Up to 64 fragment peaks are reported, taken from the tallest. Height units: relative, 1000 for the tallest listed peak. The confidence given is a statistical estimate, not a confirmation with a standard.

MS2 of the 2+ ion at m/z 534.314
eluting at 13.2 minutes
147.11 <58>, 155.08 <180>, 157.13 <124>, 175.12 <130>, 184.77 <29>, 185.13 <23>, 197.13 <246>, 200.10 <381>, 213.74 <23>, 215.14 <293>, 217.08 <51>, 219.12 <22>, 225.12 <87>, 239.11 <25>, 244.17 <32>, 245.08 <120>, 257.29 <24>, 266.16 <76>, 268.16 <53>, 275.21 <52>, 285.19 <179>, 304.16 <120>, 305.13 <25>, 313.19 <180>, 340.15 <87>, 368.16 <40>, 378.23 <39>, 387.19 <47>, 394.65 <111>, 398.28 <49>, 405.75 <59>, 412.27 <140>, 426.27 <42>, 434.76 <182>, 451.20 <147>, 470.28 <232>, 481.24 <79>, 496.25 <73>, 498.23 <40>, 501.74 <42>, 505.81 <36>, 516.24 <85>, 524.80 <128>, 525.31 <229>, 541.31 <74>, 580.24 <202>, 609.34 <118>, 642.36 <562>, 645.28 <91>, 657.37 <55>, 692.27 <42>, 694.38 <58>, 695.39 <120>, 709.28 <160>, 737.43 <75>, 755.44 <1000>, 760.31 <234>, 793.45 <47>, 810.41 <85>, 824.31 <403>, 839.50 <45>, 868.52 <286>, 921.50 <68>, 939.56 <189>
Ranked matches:
  GAAILTEHKK [0.99]
Intensity explained: 59%; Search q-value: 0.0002
Identified fragments:
y1+: 147.11
internal AI-CO: 157.13
internal AI: 185.13
internal LT-H2O: 197.13
b3+: 200.10
internal LT: 215.14
internal HK: 266.16
y2+: 275.21
a4+: 285.19
b4+: 313.19
internal TEH: 368.16
y6++: 378.23
y3+: 412.27
b5+: 426.27
y7++: 434.76
y8++: 470.28
internal LTEH: 481.24
internal TEHK: 496.25
y9++: 505.81
precursor-H2O++: 525.31
y4+: 541.31
y5+: 642.36
y6-H2O+: 737.43
y6+: 755.44
y7+: 868.52
b9+: 921.50
y8+: 939.56

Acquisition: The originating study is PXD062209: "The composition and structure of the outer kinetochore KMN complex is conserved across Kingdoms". Derived from Arabidopsis thaliana. Recorded for this sample: material: cell suspension culture; extract: GSrhino affinity purification, on-bead digest. Cleaved with trypsin. Mass spectrometer used: Q Exactive.